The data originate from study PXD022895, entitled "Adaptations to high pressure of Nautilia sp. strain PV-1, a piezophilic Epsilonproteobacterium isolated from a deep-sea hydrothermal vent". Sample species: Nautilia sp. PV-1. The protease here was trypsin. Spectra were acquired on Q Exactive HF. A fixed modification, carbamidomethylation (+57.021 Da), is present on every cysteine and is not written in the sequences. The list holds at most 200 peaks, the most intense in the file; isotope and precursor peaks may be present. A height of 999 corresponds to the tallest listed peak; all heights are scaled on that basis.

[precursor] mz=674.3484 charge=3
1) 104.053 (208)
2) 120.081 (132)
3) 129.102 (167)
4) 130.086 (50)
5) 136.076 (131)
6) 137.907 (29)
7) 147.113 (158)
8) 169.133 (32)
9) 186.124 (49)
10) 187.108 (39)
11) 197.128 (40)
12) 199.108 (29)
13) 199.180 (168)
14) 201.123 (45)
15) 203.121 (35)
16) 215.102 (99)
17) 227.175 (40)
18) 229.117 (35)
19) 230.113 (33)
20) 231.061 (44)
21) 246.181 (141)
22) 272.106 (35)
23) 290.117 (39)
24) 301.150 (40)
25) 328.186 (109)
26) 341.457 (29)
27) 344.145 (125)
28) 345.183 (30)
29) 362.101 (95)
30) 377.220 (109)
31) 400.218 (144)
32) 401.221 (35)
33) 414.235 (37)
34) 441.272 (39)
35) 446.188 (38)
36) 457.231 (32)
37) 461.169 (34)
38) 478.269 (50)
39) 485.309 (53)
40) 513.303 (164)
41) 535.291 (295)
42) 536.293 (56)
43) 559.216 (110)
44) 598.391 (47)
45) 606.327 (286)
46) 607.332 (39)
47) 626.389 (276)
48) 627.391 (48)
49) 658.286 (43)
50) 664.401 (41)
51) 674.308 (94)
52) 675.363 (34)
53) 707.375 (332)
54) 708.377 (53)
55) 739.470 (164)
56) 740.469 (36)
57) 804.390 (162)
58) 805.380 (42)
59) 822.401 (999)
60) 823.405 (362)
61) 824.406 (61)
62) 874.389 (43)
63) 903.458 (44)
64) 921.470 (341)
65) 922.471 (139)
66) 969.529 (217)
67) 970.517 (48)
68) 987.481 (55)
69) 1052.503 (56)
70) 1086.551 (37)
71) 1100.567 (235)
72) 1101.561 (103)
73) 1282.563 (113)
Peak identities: 822.401 is y8+ | 823.405 is y8+ isotope | 921.470 is y9+ | 707.375 is y7+ | 535.291 is y5+ | 606.327 is y6+ | 626.389 is b6+ | 1100.567 is b10+ | 969.529 is b9+ | 104.053 is imm M | 199.180 is internal-IL-CO | 129.102 is y1-H2O+ | 739.470 is b7+ | 513.303 is b5+ | 804.390 is y8-H2O+ | 147.113 is y1+ | 400.218 is b4+ | 246.181 is y2+ | 922.471 is y9+ isotope | 344.145 is internal-IDD | 1282.563 is y12+ | 377.220 is y3+ | 328.186 is internal-DVI | 1101.561 is b10+ isotope | 215.102 is internal-DV | 362.101 is internal-DDM | 824.406 is y8+ 2nd isotope | 1052.503 is y10+ | 536.293 is y5+ isotope | 708.377 is y7+ isotope | 485.309 is a5+ | 130.086 is y1-NH3+ | 478.269 is y4+ | 186.124 is b2+ | 627.391 is b6+ isotope | 598.391 is a6+ | 201.123 is internal-ID-CO | 903.458 is y9-H2O+ | 231.061 is internal-DD | 805.380 is y8-NH3+ | 301.150 is b3+ | 227.175 is internal-IL | 441.272 is internal-DVIL | 290.117 is internal-GTM | 187.108 is internal-DV-CO | 607.332 is y6+ isotope | 740.469 is b7+ isotope | 401.221 is b4+ isotope | 272.106 is internal-GTM-H2O | 229.117 is internal-ID | 461.169 is internal-DDMV | 230.113 is internal-TAG | 457.231 is internal-LIDD | 345.183 is y7-H2O++
Proposed sequence: GKDVILIDDMVDTAGTMVK, probability 99%
Monoisotopic mass: 2020.0221 Da
Precursor mass error: +0.6 ppm
Explained intensity: 87%
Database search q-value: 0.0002
From protein: Ribose-phosphate pyrophosphokinase (prs, B9L802)
Protein positions: 210-228
Precursor neutral mass: 2020.023 Da
Order taken from the database: G1-K2